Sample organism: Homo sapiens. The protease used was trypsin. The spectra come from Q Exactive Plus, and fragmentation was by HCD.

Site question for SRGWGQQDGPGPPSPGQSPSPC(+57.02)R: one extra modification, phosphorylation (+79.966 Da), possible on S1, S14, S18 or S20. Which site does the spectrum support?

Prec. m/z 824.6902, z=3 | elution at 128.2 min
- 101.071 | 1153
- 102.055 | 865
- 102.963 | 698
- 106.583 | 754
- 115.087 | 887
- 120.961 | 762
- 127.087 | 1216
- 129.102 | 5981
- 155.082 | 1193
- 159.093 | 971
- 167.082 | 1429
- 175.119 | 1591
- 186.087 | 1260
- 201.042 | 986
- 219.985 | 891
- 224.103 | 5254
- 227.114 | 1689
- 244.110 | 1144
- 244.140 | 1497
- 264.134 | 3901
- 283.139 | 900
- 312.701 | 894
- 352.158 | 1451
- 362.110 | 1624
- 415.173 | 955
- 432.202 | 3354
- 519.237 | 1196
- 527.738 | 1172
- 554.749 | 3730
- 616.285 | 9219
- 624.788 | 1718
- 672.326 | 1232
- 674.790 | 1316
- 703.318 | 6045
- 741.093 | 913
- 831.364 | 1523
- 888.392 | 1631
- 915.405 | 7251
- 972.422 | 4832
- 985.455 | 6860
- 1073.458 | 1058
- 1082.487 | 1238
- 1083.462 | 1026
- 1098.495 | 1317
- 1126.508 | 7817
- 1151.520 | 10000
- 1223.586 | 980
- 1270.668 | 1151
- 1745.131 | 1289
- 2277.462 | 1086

The observation of y6 at 703.318, y8 at 888.392 and y9 at 985.455 is consistent with S14 and inconsistent with S18. y5 at 616.285, y6 at 703.318 and y9 at 985.455 will fit S14 but will not fit S20. For b8 at 915.405, b9 at 972.422 and b11 at 1126.508, S14 gives a match and placement on S1 gives none. The modification lies on S14, hence SRGWGQQDGPGPPS(+79.97)PGQSPSPC(+57.02)R.

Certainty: secure
Peak identities: y11-H3PO4 (1151.520) | y5 (616.285) | b11 (1126.508) | b8 (915.405) | y9 (985.455) | y6 (703.318) | b9 (972.422) | b11-H2O++ (554.749) | y3 (432.202) | y12-H3PO4++ (624.788) | b2-NH3 (227.114) | y8 (888.392) | internal PPS(+79.97) (362.110) | y1 (175.119) | y7 (831.364) | b2 (244.140) | y6++ (352.158) | internal GQ (186.087) | b6 (672.326) | internal GP-CO (127.087) | y4 (519.237) | internal GP (155.082) | y10-H3PO4++ (527.738) | Q immonium (101.071) | internal GW (244.110) | W immonium (159.093) | y3-NH3 (415.173) | internal PGQ (283.139)